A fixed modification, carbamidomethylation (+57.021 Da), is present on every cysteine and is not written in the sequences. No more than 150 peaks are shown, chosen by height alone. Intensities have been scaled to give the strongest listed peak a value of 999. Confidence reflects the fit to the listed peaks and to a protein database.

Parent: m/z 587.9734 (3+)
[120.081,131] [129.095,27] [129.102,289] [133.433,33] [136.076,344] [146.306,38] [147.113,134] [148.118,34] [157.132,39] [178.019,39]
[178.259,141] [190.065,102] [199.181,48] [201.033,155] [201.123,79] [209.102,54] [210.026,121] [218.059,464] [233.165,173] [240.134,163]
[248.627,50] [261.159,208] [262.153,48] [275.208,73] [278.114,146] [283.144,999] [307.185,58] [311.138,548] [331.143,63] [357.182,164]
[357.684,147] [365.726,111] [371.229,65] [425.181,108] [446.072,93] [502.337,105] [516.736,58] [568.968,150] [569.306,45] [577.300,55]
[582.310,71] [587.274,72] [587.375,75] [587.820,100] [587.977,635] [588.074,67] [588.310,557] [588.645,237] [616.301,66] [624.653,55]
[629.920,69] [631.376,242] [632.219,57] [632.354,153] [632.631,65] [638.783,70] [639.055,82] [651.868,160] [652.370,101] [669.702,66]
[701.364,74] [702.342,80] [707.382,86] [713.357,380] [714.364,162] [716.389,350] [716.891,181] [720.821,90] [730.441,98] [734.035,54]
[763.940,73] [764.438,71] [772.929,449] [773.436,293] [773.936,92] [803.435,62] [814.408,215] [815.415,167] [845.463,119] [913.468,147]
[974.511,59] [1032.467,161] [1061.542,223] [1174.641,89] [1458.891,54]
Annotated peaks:
* 147.11 = y(1) +K
* 275.21 = y(2) +K
* 502.34 = y(4) +QV
* 631.38 = y(5) +E
* 730.44 = y(6) +V
* 365.73 = y(6) 2+
* 845.46 = y(7) +D
* 974.51 = y(8) +E
* 1061.54 = y(9) +S
* 1174.64 = y(10) +L
* 651.87 = y(11) 2+ +K
* 716.39 = y(12) 2+ +E
* 772.93 = y(13) 2+ +I
* 568.97 = y(14) 3+ +C
* 218.06 = b(2) +GC
* 331.14 = b(3) +I
* 701.36 = b(6) +EKL
* 1032.47 = b(9) +SED
* 516.74 = b(9) 2+
* 129.10 = y(1)-H2O
* 307.19 = y(5)-H2O 2+
* 707.38 = y(12)-H2O 2+
* 190.07 = a(2)
* 371.23 = internal-IEK
* 148.12 = y(1) isotope
* 569.31 = y(14) 3+ isotope
* 652.37 = y(11) 2+ isotope
* 716.89 = y(12) 2+ isotope
* 773.44 = y(13) 2+ isotope
* 773.94 = y(13) 2+ 2nd isotope
Putative peptide: GCIEKLSEDVEQVKK
ID confidence: confident
Other candidates: nothing close
PTMs: only the fixed ones
Elemental formula: C74H128N20O27S
Calculated mass: 1760.8979 Da
Error: +0.3 ppm
Share of listed intensity explained: 36%
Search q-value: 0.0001
Source protein: Syntaxin-1B (Stx1b, P61264)
Location: 41-55
Organism: Mus musculus
Apparently also in the isolation window: LFVTPPEGSAR, charge 2, m/z 587.32; its peaks: b(2) 261.16, y(6) 616.30, y(7) 713.36, y(8) 814.41, y(9) 913.47

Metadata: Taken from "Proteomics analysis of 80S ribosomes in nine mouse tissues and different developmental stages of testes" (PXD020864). Source organism: Mus musculus. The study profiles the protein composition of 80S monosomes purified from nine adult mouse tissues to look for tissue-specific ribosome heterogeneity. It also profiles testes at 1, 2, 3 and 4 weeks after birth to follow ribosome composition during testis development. Sample conditions: material: brain; time: adult; extract: 80S ribosome (monosome) proteins. Proteins were cut into peptides with trypsin. Measured on Orbitrap Fusion Lumos (HCD).